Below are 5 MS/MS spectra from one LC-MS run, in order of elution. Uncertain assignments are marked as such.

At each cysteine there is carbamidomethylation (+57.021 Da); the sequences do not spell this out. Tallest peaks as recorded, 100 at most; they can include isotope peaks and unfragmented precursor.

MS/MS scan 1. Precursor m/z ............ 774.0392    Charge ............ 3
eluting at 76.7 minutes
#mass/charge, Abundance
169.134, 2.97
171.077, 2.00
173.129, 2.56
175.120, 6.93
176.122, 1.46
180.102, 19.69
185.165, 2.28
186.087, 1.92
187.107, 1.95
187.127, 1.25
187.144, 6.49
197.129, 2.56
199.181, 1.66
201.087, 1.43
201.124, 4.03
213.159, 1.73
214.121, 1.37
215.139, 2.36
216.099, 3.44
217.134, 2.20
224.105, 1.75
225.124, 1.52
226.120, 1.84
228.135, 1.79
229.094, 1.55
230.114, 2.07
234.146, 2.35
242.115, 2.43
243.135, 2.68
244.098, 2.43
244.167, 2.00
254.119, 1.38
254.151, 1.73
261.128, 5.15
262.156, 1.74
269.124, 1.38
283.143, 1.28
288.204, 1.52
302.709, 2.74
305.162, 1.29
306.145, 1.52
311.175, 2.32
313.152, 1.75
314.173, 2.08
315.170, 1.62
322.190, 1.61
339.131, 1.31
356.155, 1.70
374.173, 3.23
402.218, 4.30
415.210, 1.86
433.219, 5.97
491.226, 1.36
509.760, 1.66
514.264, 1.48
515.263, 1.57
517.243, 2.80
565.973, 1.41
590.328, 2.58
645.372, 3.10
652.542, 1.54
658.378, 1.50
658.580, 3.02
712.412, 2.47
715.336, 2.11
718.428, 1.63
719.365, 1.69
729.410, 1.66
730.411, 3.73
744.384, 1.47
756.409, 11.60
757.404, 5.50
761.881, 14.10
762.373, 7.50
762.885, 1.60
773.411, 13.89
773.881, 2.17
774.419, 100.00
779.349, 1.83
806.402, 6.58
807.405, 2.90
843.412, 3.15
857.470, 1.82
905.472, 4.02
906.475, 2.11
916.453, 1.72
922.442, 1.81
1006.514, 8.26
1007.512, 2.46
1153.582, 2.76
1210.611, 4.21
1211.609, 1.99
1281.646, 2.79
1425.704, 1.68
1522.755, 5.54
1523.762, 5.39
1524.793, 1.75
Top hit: LM(ox)SQGTYPGSAGFTVSETGERK picked at isotope +1 (confidence 99%)
Matched intensity: 25%; Protein match: Atypical kinase coq-8, mitochondrial (coq-8, Q18486); Organism: Caenorhabditis elegans
Ions assigned: b2-CH4SO at 197.129, int GSA at 216.099, int PGS-H2O at 224.105, int PGS at 242.115, b2 at 261.128, int GFT at 306.145, int PGSA at 313.152, int PGSAGF at 517.243, y5 at 590.328, y6 at 719.365, y15++ at 761.881, b7-H2O at 779.349, y7 at 806.402, y7 M+1 at 807.405, y16++ at 843.412, y8 at 905.472, y8 M+1 at 906.475, y18++ at 922.442, y9 at 1006.514, y9 M+1 at 1007.512, y10 at 1153.582, y11 at 1210.611, y11 M+1 at 1211.609, y12 at 1281.646, y14 at 1425.704, y15 at 1522.755, y15 M+1 at 1523.762

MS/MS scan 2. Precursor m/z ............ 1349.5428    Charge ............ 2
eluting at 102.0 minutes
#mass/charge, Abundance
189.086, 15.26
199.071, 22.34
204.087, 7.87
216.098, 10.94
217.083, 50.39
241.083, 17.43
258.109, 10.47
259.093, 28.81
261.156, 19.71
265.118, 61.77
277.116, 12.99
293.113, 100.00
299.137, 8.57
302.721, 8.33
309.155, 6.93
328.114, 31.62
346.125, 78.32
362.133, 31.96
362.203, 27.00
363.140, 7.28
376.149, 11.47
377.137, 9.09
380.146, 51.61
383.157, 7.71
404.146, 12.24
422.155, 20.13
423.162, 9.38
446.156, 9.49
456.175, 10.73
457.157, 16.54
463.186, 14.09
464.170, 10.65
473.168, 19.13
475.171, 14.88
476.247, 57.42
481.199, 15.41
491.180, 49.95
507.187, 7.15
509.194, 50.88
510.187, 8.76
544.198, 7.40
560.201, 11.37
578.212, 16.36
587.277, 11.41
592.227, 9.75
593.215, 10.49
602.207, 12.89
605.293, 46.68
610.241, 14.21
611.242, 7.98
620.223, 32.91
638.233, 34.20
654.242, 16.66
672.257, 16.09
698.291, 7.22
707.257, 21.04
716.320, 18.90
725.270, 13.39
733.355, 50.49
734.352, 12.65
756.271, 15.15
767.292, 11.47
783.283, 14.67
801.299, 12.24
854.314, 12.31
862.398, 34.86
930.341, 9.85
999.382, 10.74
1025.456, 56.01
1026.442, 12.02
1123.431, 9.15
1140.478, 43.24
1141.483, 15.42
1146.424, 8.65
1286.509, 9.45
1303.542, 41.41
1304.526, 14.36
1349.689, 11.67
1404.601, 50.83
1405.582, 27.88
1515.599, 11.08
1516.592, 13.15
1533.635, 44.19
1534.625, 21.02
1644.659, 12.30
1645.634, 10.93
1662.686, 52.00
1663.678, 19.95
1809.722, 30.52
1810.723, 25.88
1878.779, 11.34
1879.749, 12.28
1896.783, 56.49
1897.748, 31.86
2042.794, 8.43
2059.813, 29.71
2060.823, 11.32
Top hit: YESEEYSFEETYDYEQENTNK picked at isotope +1 (confidence 99%)
Matched intensity: 77%; Protein match: Vitellogenin-1 (vit-1, P55155); Organism: Caenorhabditis elegans
Ions assigned: int ES-CO at 189.086, int ES-H2O at 199.071, int NT at 216.098, int ES at 217.083, int EE-H2O at 241.083, int EQ at 258.109, int EE at 259.093, y2 at 261.156, a2 at 265.118, int FE at 277.116, b2 at 293.113, int ESE-H2O at 328.114, int ESE at 346.125, b3-H2O at 362.133, y3 at 362.203, b3-H2O M+1 at 363.140, b3 at 380.146, int EEY-H2O at 404.146, int EEY at 422.155, int EEY M+1 at 423.162, int ESEE at 475.171, y4 at 476.247, b4-H2O at 491.180, b4 at 509.194, y5-H2O at 587.277, y5 at 605.293, b5-H2O at 620.223, b5 at 638.233, y6-NH3 at 716.320, y6 at 733.355, y6 M+1 at 734.352, b6-H2O at 783.283, b6 at 801.299, y7 at 862.398, y8 at 1025.456, y9 at 1140.478, y9 M+1 at 1141.483, b9-H2O at 1146.424, y10-NH3 at 1286.509, y10 at 1303.542, y11 at 1404.601, y12-H2O at 1515.599, y12-NH3 at 1516.592, y12 at 1533.635, y12 M+1 at 1534.625, y13-H2O at 1644.659, y13-NH3 at 1645.634, y13 at 1662.686, y13 M+1 at 1663.678, y14 at 1809.722, y14 M+1 at 1810.723, y15-H2O at 1878.779, y15-NH3 at 1879.749, y15 at 1896.783, y16-NH3 at 2042.794, y16 at 2059.813, y16 M+1 at 2060.823

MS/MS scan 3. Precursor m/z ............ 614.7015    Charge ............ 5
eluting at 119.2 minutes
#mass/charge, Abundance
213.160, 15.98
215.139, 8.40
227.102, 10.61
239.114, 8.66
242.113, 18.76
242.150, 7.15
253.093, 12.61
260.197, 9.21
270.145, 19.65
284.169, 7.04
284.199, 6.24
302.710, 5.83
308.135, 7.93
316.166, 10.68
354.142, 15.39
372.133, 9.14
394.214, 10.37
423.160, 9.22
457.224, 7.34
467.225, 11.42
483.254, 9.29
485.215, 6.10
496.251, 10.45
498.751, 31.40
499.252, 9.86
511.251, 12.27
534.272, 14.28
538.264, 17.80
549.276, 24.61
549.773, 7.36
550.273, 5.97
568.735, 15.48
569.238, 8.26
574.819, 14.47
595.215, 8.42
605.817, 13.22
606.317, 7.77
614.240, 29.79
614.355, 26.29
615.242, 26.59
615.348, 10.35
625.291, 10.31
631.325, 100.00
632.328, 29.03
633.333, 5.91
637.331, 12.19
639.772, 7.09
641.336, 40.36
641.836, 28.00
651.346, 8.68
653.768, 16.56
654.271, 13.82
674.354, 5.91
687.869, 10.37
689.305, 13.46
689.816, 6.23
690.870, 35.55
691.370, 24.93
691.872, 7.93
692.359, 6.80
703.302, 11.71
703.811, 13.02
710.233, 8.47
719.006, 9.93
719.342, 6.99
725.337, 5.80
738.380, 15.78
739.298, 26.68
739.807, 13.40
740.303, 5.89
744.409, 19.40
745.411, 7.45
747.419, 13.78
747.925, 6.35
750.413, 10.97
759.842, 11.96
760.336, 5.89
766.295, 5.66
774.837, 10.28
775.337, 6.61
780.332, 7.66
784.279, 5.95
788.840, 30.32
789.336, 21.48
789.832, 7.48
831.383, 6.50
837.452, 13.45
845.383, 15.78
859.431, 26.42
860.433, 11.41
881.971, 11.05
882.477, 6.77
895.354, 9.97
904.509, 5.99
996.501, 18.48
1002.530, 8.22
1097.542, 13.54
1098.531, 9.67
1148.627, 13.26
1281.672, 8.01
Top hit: GNP(ox)GHDGDDGKP(ox)GAP(ox)GVIVAITHDIPGGCIK (confidence 65%)
Ions assigned: int VI at 213.160, int IT at 215.139, int TH at 239.114, int P(ox)GA at 242.113, int KP(ox) at 242.150, int HD at 253.093, y2 at 260.197, int P(ox)GV at 270.145, int IVA at 284.199, int P(ox)GH at 308.135, y6++ at 316.166, int THD at 354.142, int PGGC at 372.133, int P(ox)GHD at 423.160, int ITHD at 467.225, int PGGCI at 485.215, y9++ at 498.751, y9++ M+1 at 499.252, int P(ox)GAP(ox)GV at 511.251, y5 at 534.272, y10++ at 549.276, y10++ M+1 at 549.773, y10++ M+2 at 550.273, int P(ox)GHDGD at 595.215, y11++ at 605.817, y11++ M+1 at 606.317, y6 at 631.325, y6 M+1 at 632.328, y6 M+2 at 633.333, y12++ at 641.336, y12++ M+1 at 641.836, y13++ at 690.870, y13++ M+1 at 691.370, y13++ M+2 at 691.872, b16++ at 739.298, y7 at 744.409, y7 M+1 at 745.411, y14++ at 747.419, y14++ M+1 at 747.925, b17-NH3++ at 780.332, b17++ at 788.840, b17++ M+1 at 789.336, b17++ M+2 at 789.832, b18++ at 845.383, y8 at 859.431, y8 M+1 at 860.433, y17++ at 881.971, y17++ M+1 at 882.477, y9 at 996.501, y20++ at 1002.530, y10 at 1097.542, y12 at 1281.672

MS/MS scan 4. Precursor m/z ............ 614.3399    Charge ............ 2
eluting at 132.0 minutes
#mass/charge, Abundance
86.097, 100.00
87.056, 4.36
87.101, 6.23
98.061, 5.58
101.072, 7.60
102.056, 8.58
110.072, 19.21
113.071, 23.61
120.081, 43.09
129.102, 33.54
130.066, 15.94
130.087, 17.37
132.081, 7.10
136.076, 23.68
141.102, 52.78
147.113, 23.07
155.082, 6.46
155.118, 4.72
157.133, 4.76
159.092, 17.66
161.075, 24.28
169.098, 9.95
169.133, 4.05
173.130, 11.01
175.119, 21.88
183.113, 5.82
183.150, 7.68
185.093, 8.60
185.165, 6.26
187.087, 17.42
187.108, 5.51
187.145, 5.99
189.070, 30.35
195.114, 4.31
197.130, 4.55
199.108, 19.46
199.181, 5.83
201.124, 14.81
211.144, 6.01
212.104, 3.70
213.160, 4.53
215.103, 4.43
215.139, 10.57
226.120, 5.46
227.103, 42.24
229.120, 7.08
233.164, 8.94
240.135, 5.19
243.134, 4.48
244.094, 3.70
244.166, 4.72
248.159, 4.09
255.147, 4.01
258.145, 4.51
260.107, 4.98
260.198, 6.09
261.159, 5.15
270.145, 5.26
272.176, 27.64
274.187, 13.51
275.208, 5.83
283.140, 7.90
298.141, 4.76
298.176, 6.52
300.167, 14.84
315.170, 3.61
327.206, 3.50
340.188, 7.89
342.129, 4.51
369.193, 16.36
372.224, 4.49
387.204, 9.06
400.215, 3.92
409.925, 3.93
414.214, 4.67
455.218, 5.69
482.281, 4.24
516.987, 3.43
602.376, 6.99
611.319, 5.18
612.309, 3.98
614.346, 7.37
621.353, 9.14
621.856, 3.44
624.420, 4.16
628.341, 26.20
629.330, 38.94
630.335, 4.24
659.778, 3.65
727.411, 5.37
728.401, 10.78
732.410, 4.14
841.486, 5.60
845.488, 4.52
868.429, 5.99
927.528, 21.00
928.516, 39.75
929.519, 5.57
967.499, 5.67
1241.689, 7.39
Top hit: LWSLVPQ(deam)EVR (confidence 95%)
Matched intensity: 32%; Protein match: Large ribosomal subunit protein uL15 (rpl-27a, Q9BKU5); Organism: Caenorhabditis elegans
Ions assigned: imm L/I at 86.097, imm L/I M+1 at 87.101, imm E at 102.056, imm W at 159.092, y1 at 175.119, a2 at 272.176, y2 at 274.187, b2 at 300.167, y5++ at 315.170, b3-H2O at 369.193, b3 at 387.204, int VPQ(deam)E at 455.218, b4-H2O at 482.281, y5-H2O at 611.319, y5-NH3 at 612.309, precursor++ at 614.346, y5 at 629.330, y5 M+1 at 630.335, y6 at 728.401, y7 at 841.486, y8 at 928.516, y8 M+1 at 929.519

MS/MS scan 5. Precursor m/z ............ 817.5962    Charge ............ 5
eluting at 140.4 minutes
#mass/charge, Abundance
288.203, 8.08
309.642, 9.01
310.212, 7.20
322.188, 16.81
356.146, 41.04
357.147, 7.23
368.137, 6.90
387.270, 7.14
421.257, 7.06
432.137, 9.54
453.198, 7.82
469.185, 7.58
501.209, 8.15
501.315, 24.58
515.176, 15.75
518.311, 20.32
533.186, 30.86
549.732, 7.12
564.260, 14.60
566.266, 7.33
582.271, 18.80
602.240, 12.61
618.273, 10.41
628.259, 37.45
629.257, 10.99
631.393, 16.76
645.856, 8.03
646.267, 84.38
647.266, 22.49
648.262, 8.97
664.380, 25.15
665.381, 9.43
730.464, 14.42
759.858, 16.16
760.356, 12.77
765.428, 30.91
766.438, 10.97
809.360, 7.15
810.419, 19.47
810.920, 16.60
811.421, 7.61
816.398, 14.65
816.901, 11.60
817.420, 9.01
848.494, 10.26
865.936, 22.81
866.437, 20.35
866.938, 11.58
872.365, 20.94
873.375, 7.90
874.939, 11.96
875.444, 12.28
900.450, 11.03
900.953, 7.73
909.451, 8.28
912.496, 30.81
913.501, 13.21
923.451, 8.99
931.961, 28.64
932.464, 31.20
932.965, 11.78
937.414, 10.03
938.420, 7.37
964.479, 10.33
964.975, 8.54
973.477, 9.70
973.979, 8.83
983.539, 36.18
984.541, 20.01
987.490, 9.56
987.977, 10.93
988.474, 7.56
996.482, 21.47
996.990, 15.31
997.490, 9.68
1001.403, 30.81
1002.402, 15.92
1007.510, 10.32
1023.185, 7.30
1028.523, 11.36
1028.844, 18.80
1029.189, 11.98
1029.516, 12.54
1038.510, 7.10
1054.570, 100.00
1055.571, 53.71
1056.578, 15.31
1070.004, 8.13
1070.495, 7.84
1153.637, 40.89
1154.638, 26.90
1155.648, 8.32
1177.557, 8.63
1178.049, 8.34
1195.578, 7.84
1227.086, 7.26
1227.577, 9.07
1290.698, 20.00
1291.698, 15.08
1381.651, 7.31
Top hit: M(diox)MHTIPEEPVLAHIVSQM(ox)ENESNQHVAAFTYNVLR (confidence 65%); alternatively MM(diox)HTIPEEPVLAHIVSQM(ox)ENESNQHVAAFTYNVLR (confidence 25%)
Ions assigned for the first candidate: y2 at 288.203, int PVL at 310.212, int LAH at 322.188, int PEE at 356.146, int PEE M+1 at 357.147, y3 at 387.270, int VLAH at 421.257, b3 at 432.137, int PEEP at 453.198, b8++ at 501.209, y4 at 501.315, b4-H2O at 515.176, int PVLAH at 518.311, b4 at 533.186, b9++ at 549.732, a5 at 618.273, b5-H2O at 628.259, b5-H2O M+1 at 629.257, int PVLAHI at 631.393, y11++ at 645.856, b5 at 646.267, b5 M+1 at 647.266, y5 at 664.380, y5 M+1 at 665.381, b13++ at 759.858, b13++ M+1 at 760.356, y6 at 765.428, y6 M+1 at 766.438, y14++ at 810.419, y14++ M+1 at 810.920, y14++ M+2 at 811.421, b15++ at 865.936, b15++ M+1 at 866.437, b15++ M+2 at 866.938, b7 at 872.365, b7 M+1 at 873.375, y15++ at 874.939, y15++ M+1 at 875.444, b16-H2O++ at 900.450, b16-H2O++ M+1 at 900.953, b16++ at 909.451, y7 at 912.496, y7 M+1 at 913.501, y16-NH3++ at 923.451, y16++ at 931.961, y16++ M+1 at 932.464, y16++ M+2 at 932.965, b17-H2O++ at 964.479, b17-H2O++ M+1 at 964.975, b17++ at 973.477, b17++ M+1 at 973.979, y8 at 983.539, y8 M+1 at 984.541, y17-H2O++ at 987.490, y17-NH3++ at 987.977, y17-NH3++ M+1 at 988.474, y17++ at 996.482, y17++ M+1 at 996.990, y17++ M+2 at 997.490, b8 at 1001.403, b8 M+1 at 1002.402, y27+++ at 1028.523, y9 at 1054.570, y9 M+1 at 1055.571, y9 M+2 at 1056.578, y18++ at 1070.004, y10 at 1153.637, y10 M+1 at 1154.638, y10 M+2 at 1155.648, y20++ at 1177.557, y20++ M+1 at 1178.049, y21++ at 1227.086, y11 at 1290.698, y11 M+1 at 1291.698, b12 at 1381.651

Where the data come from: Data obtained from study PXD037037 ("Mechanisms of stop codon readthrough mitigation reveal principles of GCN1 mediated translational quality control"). The study covers Caenorhabditis elegans and Homo sapiens. Proteins were proteolysed with trypsin. MS2 spectra: HCD, acquired on Q Exactive HF.